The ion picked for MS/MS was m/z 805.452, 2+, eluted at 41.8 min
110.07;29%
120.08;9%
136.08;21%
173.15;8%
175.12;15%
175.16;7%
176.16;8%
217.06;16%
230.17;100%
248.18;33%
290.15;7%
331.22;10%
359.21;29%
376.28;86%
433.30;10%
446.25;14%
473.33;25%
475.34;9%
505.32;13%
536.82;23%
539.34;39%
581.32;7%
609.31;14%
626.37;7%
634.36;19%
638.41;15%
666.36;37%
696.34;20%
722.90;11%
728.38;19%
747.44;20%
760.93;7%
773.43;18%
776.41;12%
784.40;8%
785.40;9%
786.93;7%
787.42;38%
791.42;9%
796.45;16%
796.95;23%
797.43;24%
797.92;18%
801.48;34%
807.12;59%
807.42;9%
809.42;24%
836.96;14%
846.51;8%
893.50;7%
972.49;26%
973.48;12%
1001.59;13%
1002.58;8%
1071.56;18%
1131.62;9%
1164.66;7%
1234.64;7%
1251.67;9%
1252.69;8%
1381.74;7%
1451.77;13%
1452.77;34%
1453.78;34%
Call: (+229.16)-ESYSIYVYK(+229.16) (99%)
Monoisotopic mass: 1608.8805 Da; Intensity explained: 43%; Bond coverage: 8 of 8; Measured neutral mass: 1608.889 Da; Order taken from the database: none
Marked peaks: [(376.28, "y(1)"), (539.34, "y(2)"), (638.41, "y(3)"), (801.48, "y(4)"), (1001.59, "y(6)"), (1164.66, "y(7)"), (359.21, "b(1)"), (446.25, "b(2)"), (609.31, "b(3)"), (696.34, "b(4)"), (809.42, "b(5)"), (972.49, "b(6)"), (1071.56, "b(7)"), (791.42, "b(5)-H2O"), (331.22, "a(1)"), (581.32, "a(3)"), (796.45, "prec-H2O²⁺"), (136.08, "imm. Y"), (230.17, "tag ion"), (796.95, "prec-H2O²⁺ M+1")]

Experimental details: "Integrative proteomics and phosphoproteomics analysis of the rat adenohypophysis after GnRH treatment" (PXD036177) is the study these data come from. The sample was taken from Rattus norvegicus. Protease used: trypsin. Fragmentation by HCD; spectra measured on Q Exactive HF.